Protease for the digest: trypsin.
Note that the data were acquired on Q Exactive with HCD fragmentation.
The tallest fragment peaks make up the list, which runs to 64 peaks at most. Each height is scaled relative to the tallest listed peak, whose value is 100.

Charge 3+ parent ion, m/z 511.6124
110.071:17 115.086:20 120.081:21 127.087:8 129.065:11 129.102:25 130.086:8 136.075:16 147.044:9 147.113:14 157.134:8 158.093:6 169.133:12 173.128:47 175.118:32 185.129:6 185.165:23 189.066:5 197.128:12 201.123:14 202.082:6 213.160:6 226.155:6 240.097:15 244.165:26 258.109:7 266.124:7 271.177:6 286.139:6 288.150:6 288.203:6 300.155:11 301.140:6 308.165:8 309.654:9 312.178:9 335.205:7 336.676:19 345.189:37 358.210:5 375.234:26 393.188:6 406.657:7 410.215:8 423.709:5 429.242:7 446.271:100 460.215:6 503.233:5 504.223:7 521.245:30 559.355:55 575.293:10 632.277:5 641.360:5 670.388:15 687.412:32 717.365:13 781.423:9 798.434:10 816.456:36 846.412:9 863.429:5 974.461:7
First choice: GPTHQPVEQLASLR [0.99]
Mods: none
Monoisotopic mass: 1531.8107 Da
Precursor error: +3.0 ppm
Share of listed intensity explained: 62%
Cleavages seen: 10 of 13
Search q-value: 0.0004
Measured neutral mass: 1531.815 Da
Peptide ends: one end was not made by the enzyme
Residues the ladder does not order: G1-H4
Identified fragments: 110.071: imm. H, 127.087: a2, 157.134: LA-CO internal, 158.093: y1-NH3, 169.133: PV-CO internal, 173.128: SL-CO internal, 175.118: y1, 185.129: LA internal, 197.128: PV internal, 201.123: SL internal, 240.097: EQ-H2O internal, 258.109: EQ internal, 266.124: HQ internal, 271.177: y2-NH3, 288.203: y2, 301.140: b6-NH3 2+, 309.654: b6 2+, 335.205: y6-H2O 2+, 358.210: y3-NH3, 375.234: y3, 393.188: b4, 423.709: b8 2+, 429.242: y4-NH3, 446.271: y4, 503.233: b5-H2O, 504.223: b5-NH3, 521.245: b5, 559.355: y5, 670.388: y6-NH3, 687.412: y6, 717.365: b7, 816.456: y7, 846.412: b8, 974.461: b9